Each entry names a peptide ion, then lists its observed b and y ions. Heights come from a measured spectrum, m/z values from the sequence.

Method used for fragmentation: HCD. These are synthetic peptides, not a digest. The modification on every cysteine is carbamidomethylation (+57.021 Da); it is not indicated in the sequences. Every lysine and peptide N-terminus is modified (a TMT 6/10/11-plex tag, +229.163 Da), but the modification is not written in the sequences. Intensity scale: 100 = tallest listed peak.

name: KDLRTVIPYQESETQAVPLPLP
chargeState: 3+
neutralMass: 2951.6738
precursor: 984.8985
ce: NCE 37
MZ: [116.071,229.155,326.207,536.344,587.428,642.924,702.455,772.982,837.011,901.532,945.048,1009.570,1060.094,1124.123,1159.641,1209.176,1284.840]
int: [32.0,10.0,47.0,15.0,10.0,24.0,53.0,12.0,24.0,16.0,15.0,45.0,21.0,86.0,100.0,35.0,16.0]
annotation: ["y1","y2","y3","y5","b1","b7++","b2","b9++","b10++","b11++","b12++","b13++","b14++","b15++","b16++","b17++","b7"]

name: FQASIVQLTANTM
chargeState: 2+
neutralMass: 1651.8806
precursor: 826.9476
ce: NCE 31
MZ: [150.058,251.106,365.149,377.239,505.297,576.334,663.366,776.450,875.519,1003.577,1116.661,1217.709,1288.746]
int: [4.0,17.0,5.0,8.0,11.0,11.0,32.0,100.0,79.0,63.0,25.0,14.0,5.0]
annotation: ["y1","y2","y3","b1","b2","b3","b4","b5","b6","b7","b8","b9","b10"]

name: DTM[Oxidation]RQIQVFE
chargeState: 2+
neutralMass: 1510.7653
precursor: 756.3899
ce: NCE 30
MZ: [148.060,295.129,345.197,394.197,439.224,446.245,495.766,522.256,559.795,593.280,609.329,635.340,682.863,749.381,919.500,990.524,1118.583,1167.583,1217.651]
int: [14.1,68.2,65.9,8.2,9.4,11.8,12.9,7.1,100.0,3.5,90.6,2.4,77.6,28.2,4.7,5.9,7.1,11.8,4.7]
annotation: ["y1","y2","b1","y3","b5++","b2","b6++","y4","b7++","b3","b8++","y5","b9++","b4","y7","b6","b7","y9","b8"]

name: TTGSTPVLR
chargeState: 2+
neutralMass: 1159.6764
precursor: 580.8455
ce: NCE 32
MZ: [175.119,288.203,331.218,387.271,432.266,484.324,489.287,576.319,585.372,672.404,677.367,729.425,774.419,830.473,873.488,986.572]
int: [100.0,5.0,27.0,1.0,10.0,16.0,8.0,23.0,5.0,5.0,86.0,21.0,1.0,42.0,74.0,39.0]
annotation: ["y1","y2","b1","y3","b2","y4","b3","b4","y5","y6","b5","y7","b6","y8","b7","b8"]